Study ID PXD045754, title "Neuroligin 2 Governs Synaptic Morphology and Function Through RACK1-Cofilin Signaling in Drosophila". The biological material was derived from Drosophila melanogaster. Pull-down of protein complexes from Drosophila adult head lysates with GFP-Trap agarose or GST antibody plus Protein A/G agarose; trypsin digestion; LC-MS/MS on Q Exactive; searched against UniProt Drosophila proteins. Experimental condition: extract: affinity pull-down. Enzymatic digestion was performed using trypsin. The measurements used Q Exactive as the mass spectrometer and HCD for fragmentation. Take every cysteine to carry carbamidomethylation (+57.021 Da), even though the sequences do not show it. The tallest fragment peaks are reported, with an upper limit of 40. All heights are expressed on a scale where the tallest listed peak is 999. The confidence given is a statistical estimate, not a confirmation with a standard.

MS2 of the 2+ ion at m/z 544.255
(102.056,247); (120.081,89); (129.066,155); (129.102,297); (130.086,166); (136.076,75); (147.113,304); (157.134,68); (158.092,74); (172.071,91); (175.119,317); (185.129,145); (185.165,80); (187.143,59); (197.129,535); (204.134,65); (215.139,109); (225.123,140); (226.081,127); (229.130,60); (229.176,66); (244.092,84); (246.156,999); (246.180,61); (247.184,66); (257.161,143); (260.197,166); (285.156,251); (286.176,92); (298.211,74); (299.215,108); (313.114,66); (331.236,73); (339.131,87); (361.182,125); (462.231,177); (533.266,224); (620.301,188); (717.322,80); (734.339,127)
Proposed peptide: (pyro)-QIENSATDAR [99%]
Formula: C43H70N14O19
Monoisotopic mass: 1086.4942 Da
Matched intensity: 54%
Backbone bonds with an ion: 8 of 9
Precursor neutral mass: 1086.495 Da
Fragment annotation:
m/z 102.056: immonium E
m/z 158.092: y1-NH3
m/z 175.119: y1
m/z 197.129: a2
m/z 225.123: b2
m/z 226.081: int(EN-H2O)
m/z 229.130: y2-NH3
m/z 244.092: int(EN)
m/z 246.156: y2
m/z 361.182: y3
m/z 462.231: y4
m/z 533.266: y5
m/z 620.301: y6
m/z 717.322: y7-NH3
m/z 734.339: y7